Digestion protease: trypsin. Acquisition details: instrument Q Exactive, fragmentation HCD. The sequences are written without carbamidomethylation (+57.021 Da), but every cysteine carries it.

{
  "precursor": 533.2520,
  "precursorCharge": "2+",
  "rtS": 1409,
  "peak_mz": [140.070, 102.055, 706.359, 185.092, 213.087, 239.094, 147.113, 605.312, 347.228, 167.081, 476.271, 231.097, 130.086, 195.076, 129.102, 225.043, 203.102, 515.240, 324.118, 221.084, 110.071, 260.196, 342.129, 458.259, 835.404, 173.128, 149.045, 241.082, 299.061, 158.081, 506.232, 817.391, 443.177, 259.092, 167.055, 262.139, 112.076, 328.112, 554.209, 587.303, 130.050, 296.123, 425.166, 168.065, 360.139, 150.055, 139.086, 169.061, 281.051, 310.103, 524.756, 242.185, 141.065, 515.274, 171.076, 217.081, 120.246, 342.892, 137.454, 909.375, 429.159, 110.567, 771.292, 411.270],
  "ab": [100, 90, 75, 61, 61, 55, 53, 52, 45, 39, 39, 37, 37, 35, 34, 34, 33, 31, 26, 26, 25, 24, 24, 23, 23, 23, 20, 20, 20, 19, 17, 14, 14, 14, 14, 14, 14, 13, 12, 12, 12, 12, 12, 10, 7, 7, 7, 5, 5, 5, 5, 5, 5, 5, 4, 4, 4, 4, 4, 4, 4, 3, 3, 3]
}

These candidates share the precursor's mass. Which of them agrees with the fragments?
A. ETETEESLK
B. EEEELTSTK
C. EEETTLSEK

Candidate A. b and y ions matched in the spectrum: 9 for A, 2 for B and 3 for C.

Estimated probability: 0.99
Identified fragments: 147.113: y1, 260.196: y2, 347.228: y3, 476.271: y4, 605.312: y5, 706.359: y6, 835.404: y7, 231.097: b2, 360.139: b3, 129.102: y1-H2O, 130.086: y1-NH3, 242.185: y2-H2O, 458.259: y4-H2O, 587.303: y5-H2O, 817.391: y7-H2O, 213.087: b2-H2O, 342.129: b3-H2O, 443.177: b4-H2O, 102.055: a1, 203.102: a2, 217.081: internal-ES, 241.082: internal-EE-H2O, 259.092: internal-EE